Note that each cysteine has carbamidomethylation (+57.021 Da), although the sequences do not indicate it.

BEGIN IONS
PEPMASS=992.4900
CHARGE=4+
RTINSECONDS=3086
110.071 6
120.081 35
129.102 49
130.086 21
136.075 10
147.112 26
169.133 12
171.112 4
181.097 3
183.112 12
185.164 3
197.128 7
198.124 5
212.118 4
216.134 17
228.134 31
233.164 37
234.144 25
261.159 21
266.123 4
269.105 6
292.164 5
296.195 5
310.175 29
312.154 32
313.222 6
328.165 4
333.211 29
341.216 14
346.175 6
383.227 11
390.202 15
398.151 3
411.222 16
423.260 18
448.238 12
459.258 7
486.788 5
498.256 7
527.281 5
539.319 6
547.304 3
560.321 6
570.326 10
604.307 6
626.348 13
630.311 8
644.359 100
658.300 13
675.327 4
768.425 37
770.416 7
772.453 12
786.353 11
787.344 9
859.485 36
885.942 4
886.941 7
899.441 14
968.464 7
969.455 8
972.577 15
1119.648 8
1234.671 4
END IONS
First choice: ETVHGVEFDFIPDVKGAVLVCDMSSN[Deamidated]FLSKPVDVSK
Chance of being right: 85%
Other contenders: something unlisted (prob. 15%)
Chemical formula: C177H276N42O57S2; Calculated mass: 3965.9431 Da; Error: -3.1 ppm; Explained intensity: 66%; Backbone bonds with an ion: 12 of 35; From protein: Phosphoserine aminotransferase (PSAT1, Q9Y617); Residues: 155-190; Taxon: Homo sapiens; Stretches of unproven order: E1-G16, A17-S25
Explained peaks: 110.071 = immonium H, 120.081 = immonium F, 129.102 = y1-18, 130.086 = y1-17, 147.112 = y1, 169.133 = int(PV-28), 171.112 = int(AV), 197.128 = int(PV), 216.134 = y2-18, 228.134 = int(GAV), 233.164 = int(FI-28), 234.144 = y2, 261.159 = int(FI), 312.154 = b3-18, 333.211 = y3, 341.216 = int(GAVL), 411.222 = int(PVDV), 448.238 = y4, 486.788 = y9^2, 498.256 = int(PVDVS), 547.304 = y5, 560.321 = y10^2, 626.348 = y6-18, 644.359 = y6, 772.453 = y7, 859.485 = y8, 885.942 = b16^2, 972.577 = y9, 1119.648 = y10, 1234.671 = y11

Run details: Biological source: Homo sapiens. Peptides were fragmented with HCD.